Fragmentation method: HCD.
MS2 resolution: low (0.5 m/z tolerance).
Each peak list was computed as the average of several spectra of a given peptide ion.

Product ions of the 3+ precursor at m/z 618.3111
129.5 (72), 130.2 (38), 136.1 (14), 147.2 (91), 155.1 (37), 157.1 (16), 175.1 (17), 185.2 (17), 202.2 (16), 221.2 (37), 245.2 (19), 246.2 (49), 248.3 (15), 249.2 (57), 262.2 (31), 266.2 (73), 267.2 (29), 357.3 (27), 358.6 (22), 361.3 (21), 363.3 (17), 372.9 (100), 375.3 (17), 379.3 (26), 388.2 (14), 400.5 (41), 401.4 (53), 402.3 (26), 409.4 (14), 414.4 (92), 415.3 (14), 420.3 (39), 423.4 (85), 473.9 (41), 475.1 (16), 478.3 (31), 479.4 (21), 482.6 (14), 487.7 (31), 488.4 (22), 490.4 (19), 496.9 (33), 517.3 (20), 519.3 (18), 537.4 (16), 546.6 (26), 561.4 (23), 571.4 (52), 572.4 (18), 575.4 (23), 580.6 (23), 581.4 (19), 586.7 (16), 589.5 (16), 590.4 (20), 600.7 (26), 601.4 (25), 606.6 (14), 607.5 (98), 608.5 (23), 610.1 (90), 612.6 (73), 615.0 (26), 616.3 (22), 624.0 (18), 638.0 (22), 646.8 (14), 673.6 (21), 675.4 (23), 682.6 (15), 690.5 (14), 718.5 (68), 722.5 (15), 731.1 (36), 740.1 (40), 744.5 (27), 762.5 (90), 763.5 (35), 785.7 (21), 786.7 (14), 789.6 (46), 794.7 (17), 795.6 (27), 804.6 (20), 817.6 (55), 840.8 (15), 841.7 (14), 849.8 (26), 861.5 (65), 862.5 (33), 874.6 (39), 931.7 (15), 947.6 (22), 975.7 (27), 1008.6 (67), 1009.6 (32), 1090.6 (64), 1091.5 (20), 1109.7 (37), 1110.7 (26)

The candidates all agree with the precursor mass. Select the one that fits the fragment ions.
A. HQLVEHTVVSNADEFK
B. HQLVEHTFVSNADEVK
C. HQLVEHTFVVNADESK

Which one? B, HQLVEHTFVSNADEVK. Compare the matched b and y ions: 12 for A, 28 for B and 18 for C.

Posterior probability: 99%
Identified fragments: y1 = 147.2; y2 = 246.2; b2 = 266.2; y3-H2O = 357.3; b3-H2O = 361.3; b6^2+ = 372.9; y3 = 375.3; b3 = 379.3; b7^2+ = 423.4; b4 = 478.3; y4 = 490.4; b8^2+ = 496.9; b9^2+ or y10-H2O^2+ = 546.6; y5 = 561.4; b5 = 607.5; b5 isotope = 608.5; parent-H2O^3+ = 612.6; y11^2+ = 624.0; b12-H2O^2+ = 673.6; y6 = 675.4; b12^2+ = 682.6; b13^2+ = 740.1; b6 = 744.5; y7 = 762.5; y7 isotope = 763.5; y14^2+ = 794.7; b14-H2O^2+ = 795.6; b14^2+ = 804.6; y8 = 861.5; y8 isotope = 862.5; y9 = 1008.6; y9 isotope = 1009.6; y10 = 1109.7; y10 isotope = 1110.7